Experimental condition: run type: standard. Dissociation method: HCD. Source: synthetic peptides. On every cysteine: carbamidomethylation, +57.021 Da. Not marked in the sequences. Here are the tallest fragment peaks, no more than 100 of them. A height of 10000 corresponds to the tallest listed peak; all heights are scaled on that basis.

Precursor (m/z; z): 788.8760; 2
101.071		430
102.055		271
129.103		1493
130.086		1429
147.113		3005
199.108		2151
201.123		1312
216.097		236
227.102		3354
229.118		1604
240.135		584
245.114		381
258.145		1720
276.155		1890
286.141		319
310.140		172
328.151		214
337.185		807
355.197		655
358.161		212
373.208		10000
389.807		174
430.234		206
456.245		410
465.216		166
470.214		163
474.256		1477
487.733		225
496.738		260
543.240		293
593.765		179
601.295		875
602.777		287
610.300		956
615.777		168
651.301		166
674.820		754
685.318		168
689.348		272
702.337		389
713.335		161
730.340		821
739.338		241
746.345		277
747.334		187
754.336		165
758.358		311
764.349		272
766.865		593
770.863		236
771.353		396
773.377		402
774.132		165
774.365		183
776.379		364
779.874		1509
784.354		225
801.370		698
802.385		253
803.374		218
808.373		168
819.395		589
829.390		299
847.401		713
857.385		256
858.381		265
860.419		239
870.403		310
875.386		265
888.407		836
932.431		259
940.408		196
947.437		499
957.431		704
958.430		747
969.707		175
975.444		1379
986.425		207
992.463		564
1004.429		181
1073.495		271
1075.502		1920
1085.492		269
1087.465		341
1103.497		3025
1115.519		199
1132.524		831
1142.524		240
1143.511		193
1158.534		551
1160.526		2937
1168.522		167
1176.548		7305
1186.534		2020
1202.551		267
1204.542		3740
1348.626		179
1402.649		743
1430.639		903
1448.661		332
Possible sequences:
1. VEESREASSQTPEK | 99%
Molecular formula: C63H105N19O28 | Calculated mass: 1575.7376 Da | Share of listed intensity explained: 78% | Precursor neutral mass: 1575.737 Da
Peak annotations: imm Q = 101.071, imm E = 102.055, y1-H2O = 129.103, y1-NH3 = 130.086, y1 = 147.113, int TP = 199.108, a2 = 201.123, int SQ = 216.097, int PE = 227.102, b2 = 229.118, y2-H2O = 258.145, y2 = 276.155, int TPE-H2O = 310.140, int TPE = 328.151, y3-H2O = 355.197, b3 = 358.161, y3 = 373.208, y4-H2O = 456.245, y4 = 474.256, b11-H2O++ = 593.765, b5 = 601.295, b11++ = 602.777, y11++ = 610.300, b12++ = 651.301, y12++ = 674.820, y6 = 689.348, a6 = 702.337, b6 = 730.340, y13++ = 739.338, a7 = 773.377, y7 = 776.379, prec-H2O++ = 779.874, b7-NH3 = 784.354, b7 = 801.370, b8-H2O = 870.403, b8 = 888.407, a9 = 947.437, b9-H2O = 957.431, b9-H2O M+1 = 958.430, b9 = 975.444, a10 = 1075.502, b10-H2O = 1085.492, b10 = 1103.497, a11 = 1176.548, b11-H2O = 1186.534, b11 = 1204.542, y12 = 1348.626, a13 = 1402.649, b13 = 1430.639